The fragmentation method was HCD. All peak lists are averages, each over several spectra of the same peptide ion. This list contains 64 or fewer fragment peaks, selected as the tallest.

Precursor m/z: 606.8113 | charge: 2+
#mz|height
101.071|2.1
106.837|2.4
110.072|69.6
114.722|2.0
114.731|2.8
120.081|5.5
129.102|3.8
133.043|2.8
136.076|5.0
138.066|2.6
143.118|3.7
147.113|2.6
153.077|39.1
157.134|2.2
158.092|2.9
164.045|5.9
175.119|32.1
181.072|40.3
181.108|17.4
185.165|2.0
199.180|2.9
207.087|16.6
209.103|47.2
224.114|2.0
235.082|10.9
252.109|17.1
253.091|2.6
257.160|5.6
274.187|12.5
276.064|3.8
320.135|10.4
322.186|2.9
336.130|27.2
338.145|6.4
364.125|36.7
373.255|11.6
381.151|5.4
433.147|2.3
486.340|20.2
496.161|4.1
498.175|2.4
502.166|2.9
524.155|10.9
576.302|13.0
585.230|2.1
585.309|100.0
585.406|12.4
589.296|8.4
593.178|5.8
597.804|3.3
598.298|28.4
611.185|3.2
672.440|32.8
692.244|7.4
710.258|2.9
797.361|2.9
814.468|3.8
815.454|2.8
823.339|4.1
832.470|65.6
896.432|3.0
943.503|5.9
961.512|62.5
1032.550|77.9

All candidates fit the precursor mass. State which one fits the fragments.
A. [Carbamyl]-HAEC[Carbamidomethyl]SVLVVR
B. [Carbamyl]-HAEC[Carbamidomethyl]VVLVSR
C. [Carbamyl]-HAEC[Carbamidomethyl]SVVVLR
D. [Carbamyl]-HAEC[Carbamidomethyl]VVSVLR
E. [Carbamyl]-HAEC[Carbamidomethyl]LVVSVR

Answer: A

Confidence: 0.99
Marked peaks: 1032.550 [y9], 110.072 [imm H], 832.470 [y7], 961.512 [y8], 181.072 [b1], 153.077 [a1], 672.440 [y6], 175.119 [y1], 598.298 [p-NH3 2+], 486.340 [y4], 252.109 [b2], 274.187 [y2], 585.406 [y5], 373.255 [y3], 943.503 [y8-H2O], 257.160 [y2-NH3], 381.151 [b3], 814.468 [y7-H2O], 597.804 [p-H2O 2+], 158.092 [y1-NH3], 133.043 [imm C(cam)], 224.114 [a2]